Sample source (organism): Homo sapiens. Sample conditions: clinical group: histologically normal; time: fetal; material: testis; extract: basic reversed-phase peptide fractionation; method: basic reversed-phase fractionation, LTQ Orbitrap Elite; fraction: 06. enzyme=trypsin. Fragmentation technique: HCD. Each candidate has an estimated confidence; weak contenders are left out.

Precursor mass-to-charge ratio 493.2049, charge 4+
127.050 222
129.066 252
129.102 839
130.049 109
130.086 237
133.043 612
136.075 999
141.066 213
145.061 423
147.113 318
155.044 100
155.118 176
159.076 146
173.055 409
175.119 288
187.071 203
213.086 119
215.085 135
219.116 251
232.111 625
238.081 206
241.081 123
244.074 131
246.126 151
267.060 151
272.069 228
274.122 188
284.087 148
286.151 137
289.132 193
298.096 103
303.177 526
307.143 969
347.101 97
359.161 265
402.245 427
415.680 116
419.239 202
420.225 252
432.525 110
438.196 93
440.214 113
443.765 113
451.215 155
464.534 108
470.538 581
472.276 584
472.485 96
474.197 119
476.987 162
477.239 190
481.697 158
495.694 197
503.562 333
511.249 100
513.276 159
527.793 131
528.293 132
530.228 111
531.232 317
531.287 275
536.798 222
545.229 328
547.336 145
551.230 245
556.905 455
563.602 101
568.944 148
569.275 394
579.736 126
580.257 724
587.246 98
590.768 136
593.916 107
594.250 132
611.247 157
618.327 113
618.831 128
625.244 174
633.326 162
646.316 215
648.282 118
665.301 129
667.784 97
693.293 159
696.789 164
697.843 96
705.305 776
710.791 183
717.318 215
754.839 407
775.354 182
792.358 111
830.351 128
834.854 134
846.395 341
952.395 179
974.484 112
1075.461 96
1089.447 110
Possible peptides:
  N[Deamidated]GEC[Carbamidomethyl]VNDRGSYHC[Carbamidomethyl]IC[Carbamidomethyl]K (prob. 99%)
Mods: deamidation on N1, carbamidomethylation on C4, carbamidomethylation on C13 and carbamidomethylation on C15
Chemical formula: C77H120N26O29S3
Bonds covered: 11 of 15
From protein: Fibrillin-1 (FBN1, P35555)
Taxon: Homo sapiens
Order not shown by the fragments: N1-G2, R8-Y11
Fragment matches: 147.11 [y1]; 307.14 [y2]; 420.23 [y3]; 580.26 [y4]; 717.32 [y5]; 359.16 [y5^2]; 590.77 [y9^2]; 648.28 [y10^2]; 432.53 [y10^3]; 705.31 [y11^2]; 470.54 [y11^3]; 754.84 [y12^2]; 503.56 [y12^3]; 834.85 [y13^2]; 556.91 [y13^3]; 173.06 [b2]; 129.10 [y1-18]; 130.09 [y1-17]; 289.13 [y2-18]; 696.79 [y11-17^2]; 155.04 [b2-18]; 284.09 [b3-18]; 145.06 [a2]; 347.10 [internal-GEC[Carbamidomethyl]]; 133.04 [C(cam) immonium]; 136.08 [Y immonium]